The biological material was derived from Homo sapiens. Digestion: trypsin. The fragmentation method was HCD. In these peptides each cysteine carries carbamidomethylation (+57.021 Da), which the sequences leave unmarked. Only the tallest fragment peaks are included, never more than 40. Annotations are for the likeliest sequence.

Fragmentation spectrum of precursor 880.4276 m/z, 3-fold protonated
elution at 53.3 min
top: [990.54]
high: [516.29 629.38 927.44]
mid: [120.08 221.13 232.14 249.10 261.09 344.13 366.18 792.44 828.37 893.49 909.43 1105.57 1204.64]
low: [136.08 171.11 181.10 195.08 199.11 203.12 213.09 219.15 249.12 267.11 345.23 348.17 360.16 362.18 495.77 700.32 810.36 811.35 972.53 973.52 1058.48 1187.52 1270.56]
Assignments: y2 +GR = 232.14, y3 +I = 345.23, y5 +GN = 516.29, y6 +I = 629.38, y7 +Y = 792.44, y8 +T = 893.49, y9 +P = 990.54, y9^2 = 495.77, y10 +D = 1105.57, y11 +V = 1204.64, b2 +EH = 267.11, b3 +V = 366.18, b6 +YNG = 700.32, b7 +Q = 828.37, b8 +V = 927.44, b9 +M = 1058.48, b10 +E = 1187.52, y9-18 = 972.53, y9-17 = 973.52, b2-18 = 249.10, b3-18 = 348.17, b7-18 = 810.36, b7-17 = 811.35, b8-18 = 909.43, b11-18 = 1270.56, internal IG = 171.11, internal PT-18 = 181.10, internal PT = 199.11, internal DP = 213.09, internal TF-28 = 221.13, internal TF = 249.12, internal ME = 261.09, imm F = 120.08, imm Y = 136.08
Top hit: EHVYNGQVMETFVDPTYIGNIGR [high]
Mods: none
Chemical formula: C117H175N31O37S
Calculated mass: 2638.2486 Da
Error: +4.7 ppm
Explained intensity: 92%
Bonds covered: 16 of 22
Taxon: Homo sapiens
Neutral mass: 2638.261 Da